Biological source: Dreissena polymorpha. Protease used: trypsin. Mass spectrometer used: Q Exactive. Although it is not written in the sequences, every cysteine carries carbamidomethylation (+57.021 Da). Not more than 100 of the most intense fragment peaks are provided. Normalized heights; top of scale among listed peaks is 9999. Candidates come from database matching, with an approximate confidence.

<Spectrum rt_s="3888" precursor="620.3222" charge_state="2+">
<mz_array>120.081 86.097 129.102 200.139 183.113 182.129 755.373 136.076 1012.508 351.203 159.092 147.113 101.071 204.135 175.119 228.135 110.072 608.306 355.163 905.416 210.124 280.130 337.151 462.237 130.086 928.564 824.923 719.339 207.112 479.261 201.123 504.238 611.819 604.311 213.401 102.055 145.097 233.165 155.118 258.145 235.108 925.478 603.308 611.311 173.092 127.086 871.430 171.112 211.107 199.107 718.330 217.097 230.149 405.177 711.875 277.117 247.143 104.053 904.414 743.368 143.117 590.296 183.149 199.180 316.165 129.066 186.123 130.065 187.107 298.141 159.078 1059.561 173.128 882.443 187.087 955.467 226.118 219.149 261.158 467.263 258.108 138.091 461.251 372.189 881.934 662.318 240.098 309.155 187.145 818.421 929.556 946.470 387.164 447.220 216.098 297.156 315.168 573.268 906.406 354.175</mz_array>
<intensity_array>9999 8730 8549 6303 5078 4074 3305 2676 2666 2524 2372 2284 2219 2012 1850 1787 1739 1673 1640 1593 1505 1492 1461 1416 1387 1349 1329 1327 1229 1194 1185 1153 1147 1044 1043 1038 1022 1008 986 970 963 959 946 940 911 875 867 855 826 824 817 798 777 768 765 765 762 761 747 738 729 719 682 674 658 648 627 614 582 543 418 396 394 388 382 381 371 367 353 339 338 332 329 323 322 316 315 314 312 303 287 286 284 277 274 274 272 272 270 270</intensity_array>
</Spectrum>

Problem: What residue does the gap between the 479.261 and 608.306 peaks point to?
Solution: The step is 129.045; glutamate (E) has residue mass 129.043 and matches it.

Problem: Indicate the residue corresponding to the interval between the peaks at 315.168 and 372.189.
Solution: The gap is 57.021, which matches glycine (G), residue mass 57.021.

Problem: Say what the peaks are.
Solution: 147.113 y1 | 204.135 y2 | 351.203 y3 | 479.261 y4 | 608.306 y5 | 755.373 y6 | 925.478 y8 | 1012.508 y9 | 228.135 b2 | 315.168 b3 | 372.189 b4 | 129.102 y1-H2O | 130.086 y1-NH3 | 186.123 y2-H2O | 187.107 y2-NH3 | 461.251 y4-H2O | 462.237 y4-NH3 | 590.296 y5-H2O | 210.124 b2-H2O | 211.107 b2-NH3 | 297.156 b3-H2O | 298.141 b3-NH3 | 354.175 b4-H2O | 355.163 b4-NH3 | 467.263 b5-H2O | 743.368 b7-H2O | 871.430 b8-H2O | 101.071 a1 | 200.139 a2 | 611.311 p-H2O++ | 143.117 int. GL-CO | 171.112 int. GL | 233.165 int. LF-CO | 240.098 int. EQ-H2O | 258.108 int. EQ | 258.145 int. SGL | 261.158 int. LF | 277.117 int. FE | 387.164 int. FEQ-H2O | 405.177 int. FEQ | 86.097 imm(L/I) | 102.055 imm(E) | 120.081 imm(F)

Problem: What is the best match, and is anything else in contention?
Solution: QVSGLFEQFGK (99%)

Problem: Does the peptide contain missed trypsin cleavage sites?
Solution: None.

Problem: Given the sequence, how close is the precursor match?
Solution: A theoretical m/z of 620.3220 puts the error at +0.2 ppm.

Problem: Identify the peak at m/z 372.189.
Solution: Peak m/z 372.189 -> b4: the first 4 residues (QVSG), charge 1+.